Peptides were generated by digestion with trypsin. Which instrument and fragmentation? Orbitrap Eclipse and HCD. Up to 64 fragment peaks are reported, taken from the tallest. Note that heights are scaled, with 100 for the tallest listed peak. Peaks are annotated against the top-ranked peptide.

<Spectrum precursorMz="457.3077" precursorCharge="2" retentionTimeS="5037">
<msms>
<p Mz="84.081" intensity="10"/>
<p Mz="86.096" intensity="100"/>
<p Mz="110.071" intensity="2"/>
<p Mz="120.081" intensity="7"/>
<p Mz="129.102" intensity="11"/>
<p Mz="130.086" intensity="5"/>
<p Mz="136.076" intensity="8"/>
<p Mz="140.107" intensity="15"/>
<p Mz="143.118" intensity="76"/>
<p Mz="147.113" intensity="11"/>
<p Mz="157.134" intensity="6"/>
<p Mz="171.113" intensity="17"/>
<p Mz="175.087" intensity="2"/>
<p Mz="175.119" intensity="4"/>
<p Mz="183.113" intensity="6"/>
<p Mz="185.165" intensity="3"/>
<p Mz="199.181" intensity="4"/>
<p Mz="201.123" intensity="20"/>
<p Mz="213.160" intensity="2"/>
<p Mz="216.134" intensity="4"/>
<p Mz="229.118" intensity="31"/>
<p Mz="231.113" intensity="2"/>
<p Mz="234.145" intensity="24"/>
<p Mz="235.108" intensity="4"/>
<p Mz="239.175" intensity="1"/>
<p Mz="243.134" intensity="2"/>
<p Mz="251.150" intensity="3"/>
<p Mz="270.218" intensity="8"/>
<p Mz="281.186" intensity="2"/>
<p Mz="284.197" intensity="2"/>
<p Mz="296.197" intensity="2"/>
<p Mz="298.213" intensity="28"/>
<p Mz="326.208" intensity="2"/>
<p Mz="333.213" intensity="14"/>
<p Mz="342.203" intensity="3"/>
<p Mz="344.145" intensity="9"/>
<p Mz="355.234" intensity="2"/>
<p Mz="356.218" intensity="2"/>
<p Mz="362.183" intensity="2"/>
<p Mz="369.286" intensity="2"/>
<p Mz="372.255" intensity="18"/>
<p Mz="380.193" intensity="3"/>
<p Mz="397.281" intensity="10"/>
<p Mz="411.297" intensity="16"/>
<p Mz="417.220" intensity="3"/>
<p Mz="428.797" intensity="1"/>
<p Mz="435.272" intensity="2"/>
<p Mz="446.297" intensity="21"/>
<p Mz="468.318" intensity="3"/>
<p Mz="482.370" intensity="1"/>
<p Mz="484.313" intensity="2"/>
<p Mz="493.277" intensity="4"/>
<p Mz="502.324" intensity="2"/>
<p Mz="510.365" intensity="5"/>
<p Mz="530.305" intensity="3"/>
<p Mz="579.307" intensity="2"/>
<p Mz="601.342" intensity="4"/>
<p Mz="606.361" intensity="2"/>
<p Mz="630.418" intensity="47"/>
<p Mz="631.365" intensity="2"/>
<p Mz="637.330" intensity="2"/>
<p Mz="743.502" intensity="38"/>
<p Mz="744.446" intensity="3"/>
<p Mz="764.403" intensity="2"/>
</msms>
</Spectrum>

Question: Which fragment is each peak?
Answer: 147.113 -> y1 +K | 234.145 -> y2 +S | 630.418 -> y6 | 743.502 -> y7 +I | 372.255 -> y7++ | 171.113 -> b2 +IG | 284.197 -> b3 +I | 397.281 -> b4 +L | 510.365 -> b5 +I | 129.102 -> y1-H2O | 130.086 -> y1-NH3 | 216.134 -> y2-H2O | 143.118 -> a2 | 369.286 -> a4 | 482.370 -> a5 | 183.113 -> int. IS-H2O | 201.123 -> int. IS | 84.081 -> K-NH3 immonium | 86.096 -> L/I immonium

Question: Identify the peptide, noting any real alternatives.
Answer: IGILIGISK (0.98)
Further peaks fit a co-eluting peptide: HLEIIYAINQR, charge 3, m/z 457.26; its peaks: 175.119 -> y1 | 251.150 -> b2 | 380.193 -> b3 | 417.220 -> y3 | 493.277 -> b4 | 530.305 -> y4 | 601.342 -> y5 | 606.361 -> b5 | 764.403 -> y6